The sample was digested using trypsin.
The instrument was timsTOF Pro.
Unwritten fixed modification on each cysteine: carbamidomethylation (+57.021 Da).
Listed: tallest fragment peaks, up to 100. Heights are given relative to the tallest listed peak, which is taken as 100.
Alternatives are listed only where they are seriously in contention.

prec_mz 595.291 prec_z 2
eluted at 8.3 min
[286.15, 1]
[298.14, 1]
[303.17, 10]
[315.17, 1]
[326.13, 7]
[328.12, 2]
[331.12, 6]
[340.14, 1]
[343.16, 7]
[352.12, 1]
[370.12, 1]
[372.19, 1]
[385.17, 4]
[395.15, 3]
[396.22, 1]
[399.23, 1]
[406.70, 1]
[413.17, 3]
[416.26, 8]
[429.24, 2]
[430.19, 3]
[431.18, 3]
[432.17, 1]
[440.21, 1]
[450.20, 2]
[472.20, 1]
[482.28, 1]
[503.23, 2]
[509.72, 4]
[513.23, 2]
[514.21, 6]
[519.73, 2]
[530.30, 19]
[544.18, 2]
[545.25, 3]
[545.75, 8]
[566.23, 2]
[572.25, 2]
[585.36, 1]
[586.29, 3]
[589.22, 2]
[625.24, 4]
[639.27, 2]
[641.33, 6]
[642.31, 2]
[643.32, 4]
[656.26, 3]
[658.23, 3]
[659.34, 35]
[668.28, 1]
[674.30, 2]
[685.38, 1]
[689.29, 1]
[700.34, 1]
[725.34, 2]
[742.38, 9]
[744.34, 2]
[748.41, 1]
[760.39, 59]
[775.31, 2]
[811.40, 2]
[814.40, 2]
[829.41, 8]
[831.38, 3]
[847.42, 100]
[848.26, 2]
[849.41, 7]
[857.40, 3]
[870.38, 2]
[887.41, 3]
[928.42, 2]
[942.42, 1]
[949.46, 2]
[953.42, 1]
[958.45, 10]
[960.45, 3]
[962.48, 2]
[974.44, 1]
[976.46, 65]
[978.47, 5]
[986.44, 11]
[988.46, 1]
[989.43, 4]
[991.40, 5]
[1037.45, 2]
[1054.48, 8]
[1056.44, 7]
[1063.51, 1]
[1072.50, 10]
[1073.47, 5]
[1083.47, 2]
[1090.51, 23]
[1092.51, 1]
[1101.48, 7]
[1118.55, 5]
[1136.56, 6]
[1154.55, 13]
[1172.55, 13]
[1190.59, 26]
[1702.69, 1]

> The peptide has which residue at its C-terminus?
The residue is arginine (R).

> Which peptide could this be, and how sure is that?
VNESTENIGAR
P(correct): 99%

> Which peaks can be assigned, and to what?
y3: 303.17
y4: 416.26
y5: 530.30
y6: 659.34
y7: 760.39
y8: 847.42
y9: 976.46
y10: 1090.51
y10(2+): 545.75
b3: 343.16
b4: 430.19
b8: 887.41
y3-NH3: 286.15
y4-NH3: 399.23
y6-H2O: 641.33
y7-H2O: 742.38
y8-H2O: 829.41
y9-H2O: 958.45
y10-H2O: 1072.50
y10-NH3: 1073.47
b3-NH3: 326.13
b5-H2O: 513.23
b5-NH3: 514.21
b8-NH3: 870.38
precursor-H2O(2+): 586.29
NES internal: 331.12
NEST internal: 432.17

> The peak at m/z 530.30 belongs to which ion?
Assignment for m/z 530.30: y5, i.e. the last 5 residues (NIGAR), charge 1+.

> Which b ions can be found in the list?
b3, b4 and b8.

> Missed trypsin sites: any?
None.

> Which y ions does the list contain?
y3, y4, y5, y6, y7, y8, y9 and y10.